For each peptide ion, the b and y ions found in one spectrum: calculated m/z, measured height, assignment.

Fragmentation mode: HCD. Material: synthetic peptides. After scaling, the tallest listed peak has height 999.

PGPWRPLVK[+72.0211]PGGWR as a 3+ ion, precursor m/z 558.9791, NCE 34
155.081 127 b2
175.119 144 y1
286.651 179 y5^2
297.661 19 b5^2
386.709 24 y6^2
402.729 36 b7^2
418.220 21 y3
452.264 20 b8^2
475.241 121 y4
541.311 8 y9^2
552.322 22 b9^2
572.294 774 y5
594.315 55 b5
619.362 39 y10^2
712.401 104 y11^2
760.928 396 y12^2
772.410 93 y6
789.439 999 y13^2
804.452 49 b7
871.478 40 y7
903.520 101 b8
984.562 10 y8
1081.615 173 y9
1103.636 51 b9

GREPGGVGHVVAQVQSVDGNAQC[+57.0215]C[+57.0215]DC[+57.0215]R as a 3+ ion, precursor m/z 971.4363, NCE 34
175.119 233 y1
335.150 641 y2
343.172 102 b3
355.683 39 b8^2
424.212 999 b9^2
473.746 722 b10^2
523.281 413 b11^2
558.799 377 b12^2
610.207 87 y4
622.828 242 b13^2
653.337 115 b7
672.363 109 b14^2
710.358 490 b8
770.238 145 y5
847.417 285 b9
898.296 130 y6
946.485 142 b10
969.334 132 y7
1045.554 118 b11
1083.376 61 y8
1116.591 89 b12
1140.398 483 y9
1244.649 76 b13
1255.425 319 y10
1354.493 121 y11
1441.525 257 y12
1569.584 83 y13
1668.652 65 y14
1867.748 66 y16

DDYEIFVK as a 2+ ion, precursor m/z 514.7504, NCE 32
147.113 978 y1
231.061 737 b2
246.181 766 y2
393.250 871 y3
394.124 133 b3
399.723 39 y6^2
457.237 34 y7^2
506.334 894 y4
523.167 207 b4
635.376 999 y5
636.251 15 b5
783.320 14 b6
798.440 986 y6
882.388 12 b7
913.467 67 y7

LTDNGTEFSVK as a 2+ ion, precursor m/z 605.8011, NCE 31
147.113 674 y1
215.139 396 b2
246.181 106 y2
305.166 38 y5^2
330.166 188 b3
333.213 191 y3
444.209 93 b4
480.282 218 y4
501.230 17 b5
609.324 159 y5
710.372 61 y6
731.321 15 b7
767.393 484 y7
881.436 504 y8
996.463 999 y9
1097.511 463 y10

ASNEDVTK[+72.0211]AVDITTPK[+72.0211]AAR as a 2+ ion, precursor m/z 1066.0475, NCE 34
175.119 329 y1
517.189 141 b5
614.362 580 y5
715.410 210 y6
816.457 536 y7
917.421 100 b8
929.541 424 y8
988.458 65 b9
1044.568 855 y9
1143.637 717 y10
1214.674 999 y11
1414.790 442 y12
1515.838 517 y13
1614.906 127 y14
1729.933 87 y15

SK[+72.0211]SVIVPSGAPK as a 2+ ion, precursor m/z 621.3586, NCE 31
147.113 999 y1
244.166 194 y2
288.155 383 b2
315.203 23 y3
328.192 16 y7^2
372.224 39 y4
375.187 151 b3
434.269 7 y9^2
459.256 41 y5
474.256 125 b4
548.306 33 b11^2
556.309 357 y6
587.340 53 b5
655.377 114 y7
768.461 198 y8
867.530 81 y9
927.515 26 b9
954.562 326 y10
1095.604 23 b11

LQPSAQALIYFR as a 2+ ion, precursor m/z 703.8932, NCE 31
175.119 371 y1
242.150 393 b2
322.187 81 y2
485.251 153 y3
497.272 7 b5
583.322 131 y10^2
598.335 118 y4
711.419 86 y5
782.456 191 y6
910.515 65 y7
981.552 156 y8
1068.584 94 y9
1085.599 4 b10
1165.636 999 y10
1293.695 10 y11

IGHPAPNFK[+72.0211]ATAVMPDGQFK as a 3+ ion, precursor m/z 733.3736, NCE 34
147.113 76 y1
171.113 38 b2
294.181 75 y2
308.172 181 b3
346.174 86 y6^2
405.224 14 b4
417.716 17 b8^2
422.240 17 y3
461.229 38 y8^2
476.262 180 b5
479.261 306 y4
517.775 152 b9^2
553.293 40 b10^2
594.288 86 y5
603.817 49 b11^2
639.336 30 b12^2
687.357 69 b7
691.341 999 y6
822.381 438 y7
834.426 207 b8
921.450 330 y8
992.487 174 y9
1034.542 129 b9
1093.535 195 y10
1105.579 81 b10
1164.572 158 y11
1206.627 24 b11
1277.664 58 b12
1376.732 31 b13

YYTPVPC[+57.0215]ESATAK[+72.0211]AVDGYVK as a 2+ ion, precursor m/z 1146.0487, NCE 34
147.113 633 y1
327.134 999 b2
428.182 617 b3
466.266 490 y4
581.293 367 y5
751.398 582 y7
951.515 434 y8
1123.599 452 y10
1281.668 699 y12

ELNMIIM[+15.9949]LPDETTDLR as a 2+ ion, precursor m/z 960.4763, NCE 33
175.119 455 y1
243.134 234 b2
288.203 741 y2
357.177 999 b3
488.217 294 b4
530.269 693 y9^2
601.301 90 b5
605.325 104 y5
734.368 274 y6
946.448 998 y8
1059.532 330 y9
1206.567 236 y10
1319.651 237 y11
1432.735 189 y12

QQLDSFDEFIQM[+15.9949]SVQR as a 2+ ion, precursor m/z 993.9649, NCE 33
175.119 756 y1
257.124 441 b2
303.178 263 y2
370.208 145 b3
402.246 173 y3
489.278 507 y4
636.313 237 y5
764.372 601 y6
877.456 300 y7
1024.524 319 y8
1153.567 235 y9
1268.594 999 y10
1415.662 229 y11
1502.694 201 y12
1617.721 132 y13
1730.805 174 y14

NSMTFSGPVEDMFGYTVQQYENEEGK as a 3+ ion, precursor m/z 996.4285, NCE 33
147.113 999 y1
202.082 560 b2
204.134 685 y2
333.123 353 b3
434.170 288 b4
576.262 707 y5
705.305 497 y6
868.368 829 y7
996.427 571 y8
1124.485 710 y9
1223.554 275 y10
1324.602 380 y11

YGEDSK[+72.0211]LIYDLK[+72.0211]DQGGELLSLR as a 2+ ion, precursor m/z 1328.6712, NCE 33
175.119 499 y1
221.092 75 b2
288.203 189 y2
350.135 95 b3
375.235 291 y3
465.162 347 b4
488.319 120 y4
601.403 227 y5
752.310 178 b6
787.467 120 y7
844.489 434 y8
865.394 218 b7
972.547 553 y9
978.478 91 b8
1087.574 698 y10
1287.690 486 y11
1400.774 524 y12
1515.801 719 y13
1678.865 999 y14
1791.949 521 y15
1905.033 135 y16